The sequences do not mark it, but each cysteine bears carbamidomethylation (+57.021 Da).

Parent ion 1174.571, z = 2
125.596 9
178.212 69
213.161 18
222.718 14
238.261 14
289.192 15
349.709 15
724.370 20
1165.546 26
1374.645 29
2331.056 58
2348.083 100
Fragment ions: 289.192: y3, 724.370: y7, 1374.645: y13, 213.161: b2, 1165.546: parent-H2O^2
Peptide: VIMTSSNAGIFGNFGQANYSAAK
ID confidence: toss-up

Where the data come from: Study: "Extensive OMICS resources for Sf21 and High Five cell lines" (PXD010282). The study's record names Spodoptera frugiperda and Trichoplusia ni. Recorded for this sample: strain: High Five; material: cells; extract: tryptic peptides, high pH reversed-phase prefractionated; method: MaxQuant Andromeda peak list, HCD FTMS. Proteolysis: trypsin. Fragment m/z values are singly charged equivalents where a charge could be assigned, and as recorded otherwise.